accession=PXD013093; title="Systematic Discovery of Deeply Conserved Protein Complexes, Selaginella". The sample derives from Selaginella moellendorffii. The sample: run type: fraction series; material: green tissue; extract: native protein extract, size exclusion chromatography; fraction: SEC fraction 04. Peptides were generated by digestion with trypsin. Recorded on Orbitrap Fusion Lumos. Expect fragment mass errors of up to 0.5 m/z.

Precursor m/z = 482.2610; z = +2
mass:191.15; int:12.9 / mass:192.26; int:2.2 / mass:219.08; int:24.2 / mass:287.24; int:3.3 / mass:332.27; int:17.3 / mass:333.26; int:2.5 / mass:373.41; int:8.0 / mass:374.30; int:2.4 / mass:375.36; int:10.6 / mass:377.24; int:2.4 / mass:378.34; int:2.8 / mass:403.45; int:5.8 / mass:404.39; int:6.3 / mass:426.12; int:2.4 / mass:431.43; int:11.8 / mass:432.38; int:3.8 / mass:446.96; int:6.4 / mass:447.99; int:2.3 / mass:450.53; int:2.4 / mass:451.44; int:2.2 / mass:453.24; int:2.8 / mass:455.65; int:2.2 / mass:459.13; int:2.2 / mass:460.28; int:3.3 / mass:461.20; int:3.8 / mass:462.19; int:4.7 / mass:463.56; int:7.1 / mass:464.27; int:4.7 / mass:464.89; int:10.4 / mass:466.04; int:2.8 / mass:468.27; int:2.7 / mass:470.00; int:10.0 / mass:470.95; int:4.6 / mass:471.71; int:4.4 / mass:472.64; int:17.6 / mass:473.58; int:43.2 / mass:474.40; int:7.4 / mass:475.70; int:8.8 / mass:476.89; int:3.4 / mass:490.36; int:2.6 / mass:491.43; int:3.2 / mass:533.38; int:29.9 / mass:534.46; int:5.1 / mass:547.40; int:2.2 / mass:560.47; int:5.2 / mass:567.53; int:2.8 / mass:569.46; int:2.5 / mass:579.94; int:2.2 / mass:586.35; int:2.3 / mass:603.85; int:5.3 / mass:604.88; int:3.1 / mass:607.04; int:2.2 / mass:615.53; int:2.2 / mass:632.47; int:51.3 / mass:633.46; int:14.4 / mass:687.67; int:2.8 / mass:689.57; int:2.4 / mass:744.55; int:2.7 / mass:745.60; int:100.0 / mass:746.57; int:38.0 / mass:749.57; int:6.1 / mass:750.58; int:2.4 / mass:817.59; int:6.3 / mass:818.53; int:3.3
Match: M[Oxidation]ALDLEKK [90%]
PTMs: oxidation on M1 | Formula: C41H74N10O14S | Theoretical neutral mass: 962.5107 Da | Precursor error: -3.3 ppm | Matched intensity: 58% | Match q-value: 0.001 | Taxon: Selaginella moellendorffii | Observed mass: 962.507 Da | Order not fixed by the main ion series: M1-A2, D4-L5
Labelled peaks: y6 (745.60), y5 (632.47), parent-H2O 2+ (473.58), y6 iso1 (746.57), b2 (219.08), b3 (332.27), y5 iso1 (633.46), a2 (191.15), y6 2+ (373.41), y3 (404.39), b7 (817.59), b5 (560.47), b7 iso1 (818.53), b6 (689.57)